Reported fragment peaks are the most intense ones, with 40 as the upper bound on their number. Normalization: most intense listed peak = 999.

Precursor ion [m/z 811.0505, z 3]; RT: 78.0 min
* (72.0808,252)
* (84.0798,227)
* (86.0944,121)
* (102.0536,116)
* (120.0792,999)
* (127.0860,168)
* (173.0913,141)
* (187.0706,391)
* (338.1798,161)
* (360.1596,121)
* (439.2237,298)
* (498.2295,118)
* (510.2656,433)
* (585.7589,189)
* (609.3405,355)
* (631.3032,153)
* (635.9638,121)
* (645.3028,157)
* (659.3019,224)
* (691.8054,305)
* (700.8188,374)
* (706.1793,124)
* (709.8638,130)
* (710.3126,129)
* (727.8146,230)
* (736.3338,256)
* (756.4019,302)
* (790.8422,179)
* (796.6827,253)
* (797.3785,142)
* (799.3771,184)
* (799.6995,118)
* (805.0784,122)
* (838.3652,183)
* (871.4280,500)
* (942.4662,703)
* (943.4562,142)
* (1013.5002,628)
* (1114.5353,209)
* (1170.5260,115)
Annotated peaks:
  338.1798 y2 +YR
  439.2237 y3 +T
  510.2656 y4 +A
  609.3405 y5 +V
  756.4019 y6 +F
  871.4280 y7 +D
  942.4662 y8 +A
  1013.5002 y9 +A
  1114.5353 y10 +T
  631.3032 y11 2+ +F
  187.0706 b2 +EG
  1170.5260 b10
  585.7589 b10 2+
  659.3019 b11 2+ +F
  838.3652 b15 2+
  700.8188 b12-H2O 2+
  736.3338 b13-H2O 2+
  102.0536 a1
  173.0913 internal TA
  72.0808 immonium V
  120.0792 immonium F
Proposed sequence: EGVK(carb)FHNGEEFTAADFVATYR
Probability correct: 80%
Also possible: other (prob. 20%)

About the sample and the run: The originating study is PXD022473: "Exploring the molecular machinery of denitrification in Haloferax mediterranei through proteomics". The sample was prepared from Haloferax mediterranei ATCC 33500. Cleaved with trypsin. Fragmentation type: CID.